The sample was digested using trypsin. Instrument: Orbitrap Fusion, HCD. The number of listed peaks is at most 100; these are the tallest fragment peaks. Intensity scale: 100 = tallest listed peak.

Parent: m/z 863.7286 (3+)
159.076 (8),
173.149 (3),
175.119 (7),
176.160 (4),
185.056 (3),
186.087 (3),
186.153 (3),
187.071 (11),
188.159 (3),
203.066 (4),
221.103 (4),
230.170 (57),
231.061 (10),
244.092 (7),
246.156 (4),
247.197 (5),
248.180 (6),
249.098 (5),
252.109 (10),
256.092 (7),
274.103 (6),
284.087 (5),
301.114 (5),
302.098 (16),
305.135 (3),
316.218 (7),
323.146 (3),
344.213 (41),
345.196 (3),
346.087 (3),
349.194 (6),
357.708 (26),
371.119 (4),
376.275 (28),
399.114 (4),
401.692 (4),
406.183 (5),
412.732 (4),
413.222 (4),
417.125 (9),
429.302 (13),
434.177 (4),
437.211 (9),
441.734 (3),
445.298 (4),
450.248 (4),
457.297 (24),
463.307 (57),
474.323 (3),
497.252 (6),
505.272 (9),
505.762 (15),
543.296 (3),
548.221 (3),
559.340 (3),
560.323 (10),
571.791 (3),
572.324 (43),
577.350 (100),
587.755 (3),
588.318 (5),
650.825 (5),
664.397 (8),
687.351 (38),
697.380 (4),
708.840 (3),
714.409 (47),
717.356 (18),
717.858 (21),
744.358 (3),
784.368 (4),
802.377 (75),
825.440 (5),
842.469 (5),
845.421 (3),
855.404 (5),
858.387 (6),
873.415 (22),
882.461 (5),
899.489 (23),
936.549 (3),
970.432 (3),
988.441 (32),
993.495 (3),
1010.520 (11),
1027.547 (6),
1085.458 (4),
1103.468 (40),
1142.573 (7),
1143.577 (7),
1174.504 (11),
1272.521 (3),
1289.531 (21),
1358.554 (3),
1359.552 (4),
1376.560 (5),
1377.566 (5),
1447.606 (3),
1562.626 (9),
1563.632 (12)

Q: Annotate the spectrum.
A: 159.076 [internal-SA], 185.056 [internal-DS-H2O], 186.087 [internal-QG], 187.071 [internal-DA], 203.066 [internal-DS], 230.170 [whole tag], 231.061 [internal-DD], 244.092 [internal-DQ], 252.109 [internal-HN], 256.092 [internal-ADS-H2O], 274.103 [internal-ADS], 301.114 [internal-DQG], 302.098 [internal-DDA], 316.218 [a1], 323.146 [internal-GQH], 344.213 [b1], 346.087 [internal-DDD], 349.194 [y4-NH3++], 357.708 [y4++], 376.275 [y1], 412.732 [y5-H2O++], 413.222 [y5-NH3++], 417.125 [internal-DDDA], 429.302 [a2], 441.734 [y6-NH3++], 445.298 [y2-H2O], 450.248 [y6++], 457.297 [b2], 463.307 [y2], 505.272 [y7-H2O++], 505.762 [y7-NH3++], 559.340 [y3-H2O], 560.323 [y3-NH3], 571.791 [y8++], 572.324 [b3], 577.350 [y3], 650.825 [y10++], 687.351 [b4], 697.380 [y4-NH3], 714.409 [y4], 784.368 [b5-H2O], 802.377 [b5], 825.440 [y5-NH3], 842.469 [y5], 845.421 [a6], 855.404 [b6-H2O], 873.415 [b6], 882.461 [y6-NH3], 899.489 [y6], 970.432 [b7-H2O], 988.441 [b7], 1010.520 [y7-NH3], 1027.547 [y7], 1085.458 [b8-H2O], 1103.468 [b8], 1142.573 [y8], 1143.577 [y8 M+1], 1174.504 [b9], 1289.531 [b10], 1358.554 [b11-H2O], 1359.552 [b11-H2O M+1], 1376.560 [b11], 1377.566 [b11 M+1], 1447.606 [b12], 1562.626 [b13], 1563.632 [b13 M+1]

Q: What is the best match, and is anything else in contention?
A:
1. (tmt)-NIDDDADDADSADQGQHNSK(tmt)	99%

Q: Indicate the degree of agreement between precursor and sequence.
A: +0.4 ppm, based on a calculated m/z of 863.7282.

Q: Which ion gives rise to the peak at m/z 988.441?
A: m/z 988.441 corresponds to b7, i.e. the first 7 residues (NIDDDAD), charge 1+.